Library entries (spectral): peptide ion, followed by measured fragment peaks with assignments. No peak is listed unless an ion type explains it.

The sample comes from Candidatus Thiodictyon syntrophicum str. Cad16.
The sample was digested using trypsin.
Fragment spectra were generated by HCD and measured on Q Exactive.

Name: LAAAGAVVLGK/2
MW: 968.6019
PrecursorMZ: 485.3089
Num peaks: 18
143.081 8 internal AA
147.113 6 y1
157.133 64 a2
185.128 100 b2
200.103 8 internal AAG
204.134 8 y2
228.134 6 internal GAV
256.165 37 b3
271.139 10 internal AAAG
317.218 55 y3
327.203 6 b4
384.224 7 b5
416.286 29 y4
515.356 10 y5
643.411 56 y7
714.450 39 y8
785.486 80 y9
856.522 35 y10
ID confidence: 0.99

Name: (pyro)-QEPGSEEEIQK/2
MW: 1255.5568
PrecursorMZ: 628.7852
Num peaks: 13
129.102 5 y1-H2O
130.086 4 y1-NH3
147.113 11 y1
155.081 12 internal PG
241.081 5 b2
242.114 8 internal PGS
257.160 8 y2-H2O
499.744 7 y9-H2O(2+)
508.748 100 y9(2+)
646.344 7 y5
775.382 10 y6
862.413 27 y7
919.438 32 y8
ID confidence: 0.99

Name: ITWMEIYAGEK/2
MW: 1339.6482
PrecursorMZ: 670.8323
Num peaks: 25
129.102 4 y1-H2O
130.086 6 y1-NH3
136.076 14 imm. Y
147.113 8 y1
159.092 100 imm. W
187.144 45 a2
197.128 6 b2-H2O
207.112 9 internal YA-CO
215.139 30 b2
235.108 5 internal YA
260.138 7 internal TW-CO
261.090 5 internal ME
288.134 12 internal TW
333.178 10 y3
374.175 7 internal MEI
383.206 25 b3-H2O
404.213 42 y4
447.168 9 internal WME
555.251 13 y9-NH3(2+)
567.277 68 y5
680.361 33 y6
809.404 51 y7
940.444 80 y8
1126.523 60 y9
1227.578 20 y10
ID confidence: 0.99

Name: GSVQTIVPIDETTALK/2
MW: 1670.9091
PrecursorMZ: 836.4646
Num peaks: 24
197.129 3 internal VP
212.103 4 internal QT-H2O
226.119 14 b3-H2O
228.135 11 internal VQ
230.114 4 internal QT
244.130 2 b3
315.167 2 internal SVQ
325.188 7 internal QTI-H2O
326.171 8 internal PID
343.197 2 internal QTI
372.189 3 b4
432.281 3 y4
473.237 4 b5
533.330 3 y5
568.312 14 b6-H2O
586.320 6 b6
662.375 4 y6
667.378 7 b7-H2O
685.389 2 b7
777.403 7 y7
987.538 100 y9
1086.608 45 y10
1199.695 13 y11
1300.746 15 y12
ID confidence: 0.99

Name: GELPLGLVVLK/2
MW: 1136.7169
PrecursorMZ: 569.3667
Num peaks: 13
130.087 9 y1-NH3
159.077 11 a2
187.072 49 b2
300.157 10 b3
342.240 9 y3-NH3
359.266 11 y3
381.251 24 internal LPLG
419.792 61 y8(2+)
480.318 13 internal PLGLV
579.386 19 internal PLGLVV
628.443 45 y6
741.526 23 y7
838.579 100 y8
ID confidence: 0.99